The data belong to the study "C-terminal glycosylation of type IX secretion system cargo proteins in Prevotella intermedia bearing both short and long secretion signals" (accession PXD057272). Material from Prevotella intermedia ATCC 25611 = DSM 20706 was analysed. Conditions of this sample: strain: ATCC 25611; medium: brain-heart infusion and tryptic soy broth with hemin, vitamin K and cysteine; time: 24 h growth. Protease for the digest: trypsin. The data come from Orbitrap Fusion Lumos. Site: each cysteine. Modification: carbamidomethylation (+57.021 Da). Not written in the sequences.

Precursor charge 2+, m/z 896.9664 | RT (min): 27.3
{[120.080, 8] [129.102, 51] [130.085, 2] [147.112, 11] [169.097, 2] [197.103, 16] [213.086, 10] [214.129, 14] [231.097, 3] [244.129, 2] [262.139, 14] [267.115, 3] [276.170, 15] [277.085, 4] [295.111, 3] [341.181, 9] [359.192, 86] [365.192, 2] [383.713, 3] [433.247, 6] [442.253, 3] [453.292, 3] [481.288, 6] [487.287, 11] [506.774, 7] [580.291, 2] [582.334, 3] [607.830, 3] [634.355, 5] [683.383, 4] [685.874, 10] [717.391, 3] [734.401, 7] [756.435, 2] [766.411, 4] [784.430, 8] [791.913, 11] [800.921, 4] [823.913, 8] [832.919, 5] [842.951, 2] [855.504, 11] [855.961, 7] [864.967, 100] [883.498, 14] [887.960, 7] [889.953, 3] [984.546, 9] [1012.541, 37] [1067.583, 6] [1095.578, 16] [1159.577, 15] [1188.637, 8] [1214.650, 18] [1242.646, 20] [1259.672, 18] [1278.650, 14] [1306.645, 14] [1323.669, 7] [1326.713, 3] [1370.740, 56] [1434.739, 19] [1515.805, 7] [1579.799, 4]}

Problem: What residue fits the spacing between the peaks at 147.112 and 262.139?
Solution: That is a gap of 115.027, so it matches aspartate (D) (residue mass 115.027).

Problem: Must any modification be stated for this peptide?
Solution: Yes, it is modified: oxidation on M11.

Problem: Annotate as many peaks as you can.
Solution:
mz,ion
147.11,y1 +K
262.14,y2 +D
359.19,y3 +P
487.29,y4 +K
634.36,y5 +F
1579.80,y14
214.13,b2 +GR
481.29,b5 +PAV
582.33,b6 +T
683.38,b7 +T
784.43,b8 +T
883.50,b9 +V
442.25,b9++
1012.54,b10 +E
506.77,b10++
1159.58,b11 +M[Oxidation]
580.29,b11++
1306.65,b12 +F
1434.74,b13 +K
823.91,b15++ +PD
129.10,y1-H2O
130.09,y1-NH3
244.13,y2-H2O
341.18,y3-H2O
717.39,y6-CH4SO
1515.81,y14-CH4SO
197.10,b2-NH3
365.19,b4-NH3
383.71,b8-H2O++
433.25,b9-H2O++
1095.58,b11-CH4SO
1242.65,b12-CH4SO
1370.74,b13-CH4SO
453.29,a5
756.44,a8
855.50,a9
984.55,a10
1278.65,a12
864.97,prec-CH4SO++
887.96,prec-H2O++
169.10,int PA
213.09,int PD
267.12,int M[Oxidation]F-CO
276.17,int FK
277.09,int EM[Oxidation]
295.11,int M[Oxidation]F
120.08,immonium F

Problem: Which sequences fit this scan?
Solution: GRPAVTTTVEM[Oxidation]FKPDK
Match confidence: 0.99